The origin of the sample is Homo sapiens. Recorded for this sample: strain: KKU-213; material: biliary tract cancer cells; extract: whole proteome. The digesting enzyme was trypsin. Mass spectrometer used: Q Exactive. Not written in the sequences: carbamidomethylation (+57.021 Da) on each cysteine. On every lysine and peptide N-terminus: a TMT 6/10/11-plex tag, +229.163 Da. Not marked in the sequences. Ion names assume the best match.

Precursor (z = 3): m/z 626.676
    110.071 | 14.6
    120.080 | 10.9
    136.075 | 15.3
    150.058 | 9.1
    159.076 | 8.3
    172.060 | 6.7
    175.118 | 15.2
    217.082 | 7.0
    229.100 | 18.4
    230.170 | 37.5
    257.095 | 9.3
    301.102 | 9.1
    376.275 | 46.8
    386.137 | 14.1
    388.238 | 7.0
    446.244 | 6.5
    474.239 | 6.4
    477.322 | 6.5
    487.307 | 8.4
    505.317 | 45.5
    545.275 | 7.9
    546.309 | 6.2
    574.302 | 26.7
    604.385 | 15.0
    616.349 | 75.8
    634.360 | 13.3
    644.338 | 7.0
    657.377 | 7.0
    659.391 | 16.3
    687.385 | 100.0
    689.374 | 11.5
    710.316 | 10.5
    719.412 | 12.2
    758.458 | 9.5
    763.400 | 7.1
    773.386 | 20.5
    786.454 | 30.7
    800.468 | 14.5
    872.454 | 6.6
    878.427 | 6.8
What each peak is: {"internal TD": 217.082, "whole tag": 230.170, "y_1": 376.275, "b_2": 388.238, "y_2-H2O": 487.307, "y_2": 505.317, "b_4": 616.349, "y_3": 634.360, "a_5": 659.391, "b_5": 687.385, "a_6": 758.458, "y_4": 763.400, "b_6": 786.454, "y_5": 878.427}
Suggested sequence: GTLDAVLTDEEEK
Probability correct: 0.99
Modified residues: only the fixed ones | Formula: C75[13C]8H138N16[15N]2O30 | Backbone bonds with an ion: 9 of 12 | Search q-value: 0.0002 | Protein match: eEF1A lysine and N-terminal methyltransferase (METTL13, Q8N6R0) | Species: Homo sapiens | Stretches of unproven order: G1-T2, L3-D4, L7-T8